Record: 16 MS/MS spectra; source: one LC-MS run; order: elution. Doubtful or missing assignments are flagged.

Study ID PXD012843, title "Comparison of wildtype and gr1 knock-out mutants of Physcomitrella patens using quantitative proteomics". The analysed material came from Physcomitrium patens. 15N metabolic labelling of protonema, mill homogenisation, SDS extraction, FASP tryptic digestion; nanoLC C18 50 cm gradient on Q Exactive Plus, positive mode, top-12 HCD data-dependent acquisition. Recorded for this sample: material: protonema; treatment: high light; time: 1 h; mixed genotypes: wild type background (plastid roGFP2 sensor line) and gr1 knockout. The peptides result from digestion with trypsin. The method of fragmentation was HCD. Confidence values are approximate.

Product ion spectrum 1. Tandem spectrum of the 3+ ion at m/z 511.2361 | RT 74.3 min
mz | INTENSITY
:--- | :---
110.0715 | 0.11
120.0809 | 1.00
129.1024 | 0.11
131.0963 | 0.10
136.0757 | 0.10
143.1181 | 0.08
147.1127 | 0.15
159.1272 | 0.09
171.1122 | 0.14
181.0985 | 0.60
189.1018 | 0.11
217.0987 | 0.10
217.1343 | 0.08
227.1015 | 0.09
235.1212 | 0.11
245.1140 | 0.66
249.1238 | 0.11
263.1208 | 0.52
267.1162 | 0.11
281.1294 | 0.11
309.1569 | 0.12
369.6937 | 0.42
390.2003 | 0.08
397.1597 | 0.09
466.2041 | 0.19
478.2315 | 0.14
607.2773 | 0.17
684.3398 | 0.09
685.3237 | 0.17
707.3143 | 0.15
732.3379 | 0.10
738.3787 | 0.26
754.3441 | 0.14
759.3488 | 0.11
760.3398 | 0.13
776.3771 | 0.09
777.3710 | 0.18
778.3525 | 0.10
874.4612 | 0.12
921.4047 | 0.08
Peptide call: AGEHAPGSAFEMAEK
P(correct): 0.90
Calculated monoisotopic mass: 1530.6773 Da
Error: +6.0 ppm
Matched intensity: 32%
Organism: Physcomitrium patens
Measured neutral mass: 1530.686 Da
Peak annotations:
ion	m/z
F immonium	120.0809
b5	466.2041
y5	607.2773
y1	147.1127
b8	707.3143
y4	478.2315
y6	754.3441
b9-H2O	760.3398
H immonium	110.0715
y1-H2O	129.1024
b9	778.3525

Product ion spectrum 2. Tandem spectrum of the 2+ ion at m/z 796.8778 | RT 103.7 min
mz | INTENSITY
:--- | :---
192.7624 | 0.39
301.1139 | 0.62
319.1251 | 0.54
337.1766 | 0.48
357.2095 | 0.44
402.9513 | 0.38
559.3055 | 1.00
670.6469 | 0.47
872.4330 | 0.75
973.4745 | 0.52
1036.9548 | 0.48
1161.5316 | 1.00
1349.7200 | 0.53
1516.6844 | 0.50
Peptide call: SSSGIGMTPSEPLDSK
P(correct): 0.90
Calculated monoisotopic mass: 1591.7400 Da
Error: +0.7 ppm
Matched intensity: 55%
Organism: Physcomitrium patens
Measured neutral mass: 1591.741 Da
Peak annotations:
ion	m/z
y5	559.3055
y11	1161.5316
y8	872.4330
b4-H2O	301.1139
b4	319.1251
y9	973.4745

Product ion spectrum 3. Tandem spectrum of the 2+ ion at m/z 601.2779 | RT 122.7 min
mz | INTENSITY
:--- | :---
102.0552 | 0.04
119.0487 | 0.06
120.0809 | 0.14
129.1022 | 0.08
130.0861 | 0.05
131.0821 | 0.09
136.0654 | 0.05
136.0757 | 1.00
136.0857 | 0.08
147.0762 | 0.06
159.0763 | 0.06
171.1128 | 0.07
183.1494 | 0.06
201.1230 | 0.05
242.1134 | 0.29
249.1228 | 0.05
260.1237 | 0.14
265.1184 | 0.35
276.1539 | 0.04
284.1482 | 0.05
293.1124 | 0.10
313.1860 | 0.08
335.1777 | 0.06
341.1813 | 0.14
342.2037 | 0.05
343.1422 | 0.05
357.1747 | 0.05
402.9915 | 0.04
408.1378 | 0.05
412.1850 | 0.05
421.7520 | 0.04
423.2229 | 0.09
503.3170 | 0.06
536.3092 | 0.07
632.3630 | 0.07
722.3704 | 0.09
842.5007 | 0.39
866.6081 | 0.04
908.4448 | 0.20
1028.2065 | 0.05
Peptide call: YEDAADLFEK with an M+1 precursor
P(correct): 0.99
Calculated monoisotopic mass: 1199.5346 Da
Matched intensity: 50%
Organism: Physcomitrium patens
Measured neutral mass: 1200.541 Da (M+1 peak)
Peak annotations:
ion	m/z
Y immonium	136.0757
a2	265.1184
y8	908.4448
F immonium	120.0809
b2	293.1124
y6	722.3704
y3	423.2229
y1-H2O	129.1022
y4	536.3092
y1-NH3	130.0861
b3	408.1378
E immonium	102.0552
y2	276.1539

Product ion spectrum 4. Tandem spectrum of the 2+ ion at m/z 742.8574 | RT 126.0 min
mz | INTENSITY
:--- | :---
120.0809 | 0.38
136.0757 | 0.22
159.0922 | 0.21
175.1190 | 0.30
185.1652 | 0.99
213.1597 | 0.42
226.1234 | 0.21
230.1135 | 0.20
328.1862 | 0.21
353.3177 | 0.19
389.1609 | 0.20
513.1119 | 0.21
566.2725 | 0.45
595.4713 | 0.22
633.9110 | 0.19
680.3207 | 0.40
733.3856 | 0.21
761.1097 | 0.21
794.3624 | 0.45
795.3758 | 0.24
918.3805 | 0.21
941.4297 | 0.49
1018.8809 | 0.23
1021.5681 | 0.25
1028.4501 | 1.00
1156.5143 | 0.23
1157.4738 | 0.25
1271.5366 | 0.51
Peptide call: VLDQSFNNPYMR with an M+1 precursor
P(correct): 0.99
Calculated monoisotopic mass: 1482.6925 Da
Matched intensity: 65%
Measured neutral mass: 1483.700 Da (M+1 peak)
Peak annotations:
ion	m/z
y8	1028.4501
a2	185.1652
y10	1271.5366
y7	941.4297
y6	794.3624
y4	566.2725
b2	213.1597
y5	680.3207
F immonium	120.0809
y1	175.1190
y9	1156.5143
Y immonium	136.0757
b3	328.1862

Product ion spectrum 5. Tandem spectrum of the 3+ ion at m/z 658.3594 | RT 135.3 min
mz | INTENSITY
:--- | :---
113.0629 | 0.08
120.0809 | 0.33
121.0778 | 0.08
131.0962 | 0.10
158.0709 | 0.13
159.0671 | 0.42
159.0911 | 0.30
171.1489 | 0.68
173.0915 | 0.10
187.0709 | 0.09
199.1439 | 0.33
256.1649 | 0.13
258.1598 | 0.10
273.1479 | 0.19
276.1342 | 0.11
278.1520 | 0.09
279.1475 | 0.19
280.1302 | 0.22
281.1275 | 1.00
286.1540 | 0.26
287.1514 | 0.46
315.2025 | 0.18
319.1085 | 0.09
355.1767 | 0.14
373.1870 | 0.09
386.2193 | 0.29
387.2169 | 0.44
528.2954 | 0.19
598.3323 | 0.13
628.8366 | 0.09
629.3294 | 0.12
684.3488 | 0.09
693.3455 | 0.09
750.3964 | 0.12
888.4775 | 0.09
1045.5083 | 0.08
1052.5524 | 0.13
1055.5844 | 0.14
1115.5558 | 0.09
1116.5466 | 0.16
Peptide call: VVGAFLEGGSPDENKLLAR with an M+1 precursor
P(correct): 0.80
Measured neutral mass: 1972.056 Da (M+1 peak)
Peak annotations:
ion	m/z
a2	171.1489
b2	199.1439
F immonium	120.0809
y9++	528.2954
y9	1055.5844
b3	256.1649
internal GAF	276.1342
y12++	628.8366
y13-H2O++	684.3488

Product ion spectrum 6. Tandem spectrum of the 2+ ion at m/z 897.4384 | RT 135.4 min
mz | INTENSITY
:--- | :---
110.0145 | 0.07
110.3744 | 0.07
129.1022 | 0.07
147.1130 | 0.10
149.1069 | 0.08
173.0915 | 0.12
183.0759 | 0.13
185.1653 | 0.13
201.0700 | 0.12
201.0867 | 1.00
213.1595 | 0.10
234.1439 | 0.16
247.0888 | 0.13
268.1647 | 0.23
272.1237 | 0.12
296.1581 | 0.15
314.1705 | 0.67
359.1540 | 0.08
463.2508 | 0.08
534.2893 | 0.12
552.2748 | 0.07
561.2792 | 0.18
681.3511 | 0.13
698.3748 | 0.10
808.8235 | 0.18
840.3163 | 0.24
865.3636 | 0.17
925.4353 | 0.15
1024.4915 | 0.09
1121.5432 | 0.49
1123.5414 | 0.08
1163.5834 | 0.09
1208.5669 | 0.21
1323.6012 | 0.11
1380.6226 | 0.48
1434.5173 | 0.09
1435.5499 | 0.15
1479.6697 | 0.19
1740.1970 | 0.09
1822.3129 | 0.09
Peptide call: EAIVGDSPVEDFATQSK with an M+1 precursor
P(correct): 0.99
Calculated monoisotopic mass: 1791.8527 Da
Matched intensity: 72%
Organism: Physcomitrium patens
Measured neutral mass: 1792.862 Da (M+1 peak)
Peak annotations:
ion	m/z
b2	201.0867
b3	314.1705
y10	1121.5432
y13	1380.6226
y11	1208.5669
y14	1479.6697
y10++	561.2792
y2	234.1439
b3-H2O	296.1581
y8	925.4353
y6	681.3511
internal IV-CO	185.1653
b2-H2O	183.0759
y5	534.2893
a2	173.0915
internal VGD	272.1237
y12	1323.6012
internal IV	213.1595
y1	147.1130
y9	1024.4915
internal VGDS	359.1540
y4	463.2508
y1-H2O	129.1022
y10-H2O++	552.2748

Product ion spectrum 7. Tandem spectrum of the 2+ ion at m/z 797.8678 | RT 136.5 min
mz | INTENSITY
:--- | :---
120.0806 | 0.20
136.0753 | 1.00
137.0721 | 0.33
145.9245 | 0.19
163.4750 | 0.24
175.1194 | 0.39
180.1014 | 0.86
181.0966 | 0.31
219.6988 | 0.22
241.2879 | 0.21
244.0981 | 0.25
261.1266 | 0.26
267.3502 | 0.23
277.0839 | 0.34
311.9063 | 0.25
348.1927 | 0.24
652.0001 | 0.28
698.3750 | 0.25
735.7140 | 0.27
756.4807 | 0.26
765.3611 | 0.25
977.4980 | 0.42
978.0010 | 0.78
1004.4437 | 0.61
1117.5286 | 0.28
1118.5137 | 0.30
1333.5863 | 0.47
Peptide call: IM(+15.99)ESLGGDLEWGDR with an M+1 precursor
P(correct): 0.90
Calculated monoisotopic mass: 1592.7141 Da
Matched intensity: 19%
Organism: Physcomitrium patens
Measured neutral mass: 1593.721 Da (M+1 peak)
Peak annotations:
ion	m/z
y9	1004.4437
y1	175.1194
y10	1117.5286
b2	261.1266
p-CH4SO++	765.3611

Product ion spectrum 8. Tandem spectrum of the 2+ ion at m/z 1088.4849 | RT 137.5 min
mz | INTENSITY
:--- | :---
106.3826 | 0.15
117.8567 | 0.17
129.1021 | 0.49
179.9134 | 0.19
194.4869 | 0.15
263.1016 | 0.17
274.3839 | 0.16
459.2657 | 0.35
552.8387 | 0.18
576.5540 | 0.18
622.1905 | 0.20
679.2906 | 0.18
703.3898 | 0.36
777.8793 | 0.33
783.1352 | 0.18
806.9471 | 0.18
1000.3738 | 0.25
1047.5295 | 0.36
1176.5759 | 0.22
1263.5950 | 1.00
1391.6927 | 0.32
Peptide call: DFDEDYKSETQDMIGQVR
P(correct): 0.90
Calculated monoisotopic mass: 2174.9426 Da
Error: +5.8 ppm
Matched intensity: 53%
Organism: Physcomitrium patens
Measured neutral mass: 2174.955 Da
Peak annotations:
ion	m/z
y11	1263.5950
y6	703.3898
y9	1047.5295
y4	459.2657
y13++	777.8793
y12	1391.6927
b5	622.1905
b2	263.1016

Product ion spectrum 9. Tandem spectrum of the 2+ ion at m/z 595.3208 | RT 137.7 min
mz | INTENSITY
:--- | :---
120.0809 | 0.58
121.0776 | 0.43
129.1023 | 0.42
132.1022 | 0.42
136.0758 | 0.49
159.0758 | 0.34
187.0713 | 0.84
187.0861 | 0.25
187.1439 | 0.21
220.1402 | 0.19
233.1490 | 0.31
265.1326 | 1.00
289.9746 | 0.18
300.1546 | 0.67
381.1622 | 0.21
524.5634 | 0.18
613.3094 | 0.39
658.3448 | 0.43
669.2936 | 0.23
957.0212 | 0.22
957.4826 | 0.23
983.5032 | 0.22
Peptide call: DALAETDKITL
P(correct): 0.75
Measured neutral mass: 1188.627 Da
Peak annotations:
ion	m/z
b2	187.0713
b3	300.1546
y1	132.1022
a2	159.0758
y2	233.1490
b9	957.4826

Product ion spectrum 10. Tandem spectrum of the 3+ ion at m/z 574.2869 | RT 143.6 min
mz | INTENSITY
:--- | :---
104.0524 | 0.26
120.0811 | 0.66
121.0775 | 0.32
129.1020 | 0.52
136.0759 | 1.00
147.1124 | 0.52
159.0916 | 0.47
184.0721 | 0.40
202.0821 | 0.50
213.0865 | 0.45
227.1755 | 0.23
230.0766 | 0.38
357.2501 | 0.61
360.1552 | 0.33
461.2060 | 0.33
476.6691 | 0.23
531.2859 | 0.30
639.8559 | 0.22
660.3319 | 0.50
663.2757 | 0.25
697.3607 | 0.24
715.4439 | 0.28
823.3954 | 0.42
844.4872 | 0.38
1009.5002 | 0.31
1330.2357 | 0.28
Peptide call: NDPDFTWEMVKPLK with an M+1 precursor
P(correct): 0.99
Calculated monoisotopic mass: 1718.8338 Da
Matched intensity: 56%
Measured neutral mass: 1719.839 Da (M+1 peak)
Peak annotations:
ion	m/z
F immonium	120.0811
y3	357.2501
y1-H2O	129.1020
y1	147.1124
a2	202.0821
W immonium	159.0916
internal DP	213.0865
b2	230.0766
y7	844.4872
internal PDF	360.1552
y6	715.4439
M immonium	104.0524
y11++	697.3607
y10++	639.8559

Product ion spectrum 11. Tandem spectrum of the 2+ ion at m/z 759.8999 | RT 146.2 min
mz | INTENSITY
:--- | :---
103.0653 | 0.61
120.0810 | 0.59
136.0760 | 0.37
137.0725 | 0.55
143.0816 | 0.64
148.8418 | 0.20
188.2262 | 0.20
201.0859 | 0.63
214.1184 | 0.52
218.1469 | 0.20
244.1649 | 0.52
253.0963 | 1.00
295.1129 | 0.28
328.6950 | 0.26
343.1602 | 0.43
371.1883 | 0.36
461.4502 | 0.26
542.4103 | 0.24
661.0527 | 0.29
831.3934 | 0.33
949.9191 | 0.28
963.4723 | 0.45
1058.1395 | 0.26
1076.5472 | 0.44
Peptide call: AAAEVLDTMATSLPK with an M+1 precursor
P(correct): 0.90
Calculated monoisotopic mass: 1516.7807 Da
Matched intensity: 34%
Organism: Physcomitrium patens
Measured neutral mass: 1517.785 Da (M+1 peak)
Peak annotations:
ion	m/z
b2	143.0816
y2	244.1649
b3	214.1184
y9	963.4723
y10	1076.5472
b4	343.1602
internal AAEV	371.1883

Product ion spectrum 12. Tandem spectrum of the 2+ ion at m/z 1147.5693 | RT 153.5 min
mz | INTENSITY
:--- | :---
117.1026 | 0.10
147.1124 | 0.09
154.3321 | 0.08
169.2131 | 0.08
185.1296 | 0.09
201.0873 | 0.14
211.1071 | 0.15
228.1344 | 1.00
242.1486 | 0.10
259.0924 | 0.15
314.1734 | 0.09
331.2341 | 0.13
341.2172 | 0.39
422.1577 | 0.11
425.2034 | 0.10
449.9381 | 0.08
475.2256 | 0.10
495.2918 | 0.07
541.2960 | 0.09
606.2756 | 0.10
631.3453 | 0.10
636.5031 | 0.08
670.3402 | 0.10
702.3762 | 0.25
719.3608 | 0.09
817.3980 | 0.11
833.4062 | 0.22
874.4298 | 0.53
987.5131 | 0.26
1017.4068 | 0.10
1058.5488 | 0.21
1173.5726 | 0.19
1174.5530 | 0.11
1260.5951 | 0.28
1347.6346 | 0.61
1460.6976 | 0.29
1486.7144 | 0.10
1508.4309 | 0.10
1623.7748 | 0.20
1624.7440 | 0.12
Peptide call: VQLAEEYLSSDALGDANADAIK with an M+1 precursor
P(correct): 0.99
Calculated monoisotopic mass: 2292.1121 Da
Matched intensity: 79%
Organism: Physcomitrium patens
Measured neutral mass: 2293.124 Da (M+1 peak)
Peak annotations:
ion	m/z
b2	228.1344
y14	1347.6346
y9	874.4298
b3	341.2172
y15	1460.6976
y13	1260.5951
y10	987.5131
y7	702.3762
b7	833.4062
y11	1058.5488
y16	1623.7748
y12	1173.5726
internal EE	259.0924
b2-NH3	211.1071
internal AE	201.0873
y3	331.2341
y8	817.3980
internal EEY	422.1577
internal QL	242.1486
b6	670.3402
y6	631.3453
y1	147.1124
internal LA	185.1296
b5	541.2960

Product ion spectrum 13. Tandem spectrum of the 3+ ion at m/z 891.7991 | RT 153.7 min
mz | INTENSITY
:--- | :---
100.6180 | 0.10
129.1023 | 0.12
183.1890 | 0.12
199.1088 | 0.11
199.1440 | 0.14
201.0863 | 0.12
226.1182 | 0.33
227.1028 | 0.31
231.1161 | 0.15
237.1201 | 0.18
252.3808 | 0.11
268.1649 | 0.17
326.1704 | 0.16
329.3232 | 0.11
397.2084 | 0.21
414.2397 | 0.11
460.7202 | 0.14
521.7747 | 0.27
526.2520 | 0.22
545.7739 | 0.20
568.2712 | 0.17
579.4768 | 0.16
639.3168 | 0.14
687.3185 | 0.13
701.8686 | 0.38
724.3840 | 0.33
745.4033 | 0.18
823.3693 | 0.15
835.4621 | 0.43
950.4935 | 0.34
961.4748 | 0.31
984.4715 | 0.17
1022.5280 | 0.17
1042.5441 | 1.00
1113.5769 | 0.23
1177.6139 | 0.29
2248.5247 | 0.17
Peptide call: VVPEVAEPEAPVAEAAAPEAAVAEEVK with an M+1 precursor
P(correct): 0.60
Measured neutral mass: 2672.375 Da (M+1 peak)
Peak annotations:
ion	m/z
y10	1042.5441
b9	950.4935
b7	724.3840
y10++	521.7747
y11	1113.5769
internal PEVAE	526.2520
internal PEVA	397.2084
y7	745.4033
internal APV	268.1649
internal VPE	326.1704
b2	199.1440
y1-H2O	129.1023

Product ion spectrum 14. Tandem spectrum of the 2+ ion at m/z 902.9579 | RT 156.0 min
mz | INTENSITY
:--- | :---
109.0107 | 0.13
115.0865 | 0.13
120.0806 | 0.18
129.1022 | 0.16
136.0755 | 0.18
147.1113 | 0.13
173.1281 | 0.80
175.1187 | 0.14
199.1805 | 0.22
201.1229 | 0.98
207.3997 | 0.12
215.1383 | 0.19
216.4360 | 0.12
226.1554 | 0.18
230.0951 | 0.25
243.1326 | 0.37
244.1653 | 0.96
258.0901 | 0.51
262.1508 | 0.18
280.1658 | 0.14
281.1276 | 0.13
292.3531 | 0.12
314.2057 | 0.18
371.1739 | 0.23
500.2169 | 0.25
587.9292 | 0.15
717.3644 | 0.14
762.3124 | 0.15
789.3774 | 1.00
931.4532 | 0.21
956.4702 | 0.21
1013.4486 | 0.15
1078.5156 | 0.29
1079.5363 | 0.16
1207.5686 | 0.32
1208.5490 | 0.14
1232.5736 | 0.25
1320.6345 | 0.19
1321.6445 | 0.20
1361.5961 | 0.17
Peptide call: LIPC(+57.02)LEFDVNANGVSR with an M+1 precursor
P(correct): 0.99
Calculated monoisotopic mass: 1802.8985 Da
Matched intensity: 35%
Measured neutral mass: 1803.901 Da (M+1 peak)
Peak annotations:
ion	m/z
y14++	789.3774
y11	1207.5686
y10	1078.5156
internal PC(+57.02)LE	500.2169
internal IPC(+57.02)	371.1739
a2	199.1805
y9	931.4532
y12 M+1	1321.6445
y12	1320.6345
F immonium	120.0806
y2	262.1508
internal PC(+57.02)LEFD	762.3124
y7	717.3644
y1	175.1187

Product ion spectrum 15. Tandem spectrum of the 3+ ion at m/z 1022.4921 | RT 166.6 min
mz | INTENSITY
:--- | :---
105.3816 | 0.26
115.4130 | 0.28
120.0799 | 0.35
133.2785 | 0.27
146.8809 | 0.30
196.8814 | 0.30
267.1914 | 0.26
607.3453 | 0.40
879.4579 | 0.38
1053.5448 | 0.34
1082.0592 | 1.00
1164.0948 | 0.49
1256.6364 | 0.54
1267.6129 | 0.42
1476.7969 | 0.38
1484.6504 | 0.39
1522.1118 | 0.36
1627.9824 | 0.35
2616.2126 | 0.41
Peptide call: SSSGSM(+15.99)WYGPDRPLFLGPFSGNTPSYLK with an M+1 precursor
P(correct): 0.60
Measured neutral mass: 3064.454 Da (M+1 peak)
Peak annotations:
ion	m/z
y20++	1082.0592
y22++	1256.6364
y12	1267.6129
y5	607.3453
y8	879.4579
F immonium	120.0799
y19++	1053.5448

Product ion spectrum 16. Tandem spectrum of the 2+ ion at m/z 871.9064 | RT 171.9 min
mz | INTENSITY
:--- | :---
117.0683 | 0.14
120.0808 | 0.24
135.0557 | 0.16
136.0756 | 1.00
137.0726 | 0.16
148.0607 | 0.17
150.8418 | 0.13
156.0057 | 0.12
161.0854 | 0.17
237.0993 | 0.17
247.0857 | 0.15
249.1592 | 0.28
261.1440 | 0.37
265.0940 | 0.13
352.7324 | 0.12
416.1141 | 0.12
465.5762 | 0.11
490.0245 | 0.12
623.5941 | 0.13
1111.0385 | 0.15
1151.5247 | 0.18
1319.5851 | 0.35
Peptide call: GDYFLVGHDFPAYIE
P(correct): 0.80
Measured neutral mass: 1741.798 Da
Peak annotations:
ion	m/z
Y immonium	136.0756
y2	261.1440
b12	1319.5851
F immonium	120.0808
b10	1151.5247
y1	148.0607